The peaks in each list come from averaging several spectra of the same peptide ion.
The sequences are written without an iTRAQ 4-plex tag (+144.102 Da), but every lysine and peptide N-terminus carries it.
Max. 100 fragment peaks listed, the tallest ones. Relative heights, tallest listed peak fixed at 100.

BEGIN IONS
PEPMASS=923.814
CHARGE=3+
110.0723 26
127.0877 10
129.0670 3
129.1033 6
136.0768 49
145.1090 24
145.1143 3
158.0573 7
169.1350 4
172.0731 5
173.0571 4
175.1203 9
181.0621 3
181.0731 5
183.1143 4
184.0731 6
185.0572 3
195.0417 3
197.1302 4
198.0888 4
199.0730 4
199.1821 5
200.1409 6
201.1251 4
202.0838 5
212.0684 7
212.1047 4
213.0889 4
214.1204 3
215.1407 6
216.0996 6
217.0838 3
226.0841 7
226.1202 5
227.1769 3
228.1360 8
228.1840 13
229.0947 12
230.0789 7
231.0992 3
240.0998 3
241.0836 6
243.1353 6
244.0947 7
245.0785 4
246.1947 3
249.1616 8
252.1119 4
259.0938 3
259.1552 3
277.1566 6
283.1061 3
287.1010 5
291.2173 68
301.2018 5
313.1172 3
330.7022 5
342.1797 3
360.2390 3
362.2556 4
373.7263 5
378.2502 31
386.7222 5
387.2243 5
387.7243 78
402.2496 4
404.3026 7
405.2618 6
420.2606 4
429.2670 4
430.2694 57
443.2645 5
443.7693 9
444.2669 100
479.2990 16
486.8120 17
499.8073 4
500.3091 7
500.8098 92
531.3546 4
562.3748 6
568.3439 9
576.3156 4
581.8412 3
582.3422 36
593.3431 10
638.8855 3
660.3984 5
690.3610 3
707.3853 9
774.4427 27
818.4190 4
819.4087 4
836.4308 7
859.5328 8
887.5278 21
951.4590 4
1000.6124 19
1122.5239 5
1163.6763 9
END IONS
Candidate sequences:
1. NKENILYIIEEGNDENNTSK (0.99)
Molecular formula: C110[13C]9H193N30[15N]3O42 | Calculated monoisotopic mass: 2768.4194 Da | Bonds covered: 16 of 19 | Order taken from the database: I9-E11, G12-N13
Matched peaks: b5++ = 444.27, b6++ = 500.81, b4++ = 387.72, y1 = 291.22, imm Y = 136.08, b7++ = 582.34, y2 = 378.25, b4 = 774.44, cleaved tag = 145.11, b5 = 887.53, b6 = 1000.61, y3 = 479.30, internal NN = 229.09, y4 = 593.34, b7 = 1163.68, y5 = 707.39, a5 = 859.53, internal LY-CO = 249.16, internal NI = 228.14, internal ND = 230.08, internal EN = 244.09, y6 = 836.43, internal EN-H2O = 226.08, internal IE = 243.14, internal NI-CO = 200.14, internal IE-CO = 215.14, internal NT = 216.10, internal LY = 277.16, internal EE-H2O = 241.08, internal GND = 287.10, b3 = 660.40, internal IL-CO = 199.18, y9 = 1122.52, internal ND-CO = 202.08, internal GN = 172.07, b3++ = 330.70, y6-H2O = 818.42, internal KE = 402.25, y6-NH3 = 819.41, internal NT-H2O = 198.09, y4-NH3 = 576.32, y7 = 951.46, internal DE = 245.08, b2 = 531.35, internal EE = 259.09, internal DE-CO = 217.08, b8++ = 638.89, b1 = 259.16, y5-NH3 = 690.36, internal EE-CO = 231.10, internal IL = 227.18, y2-H2O = 360.24

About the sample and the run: Taxon: Plasmodium falciparum. Note that fragmentation was by HCD.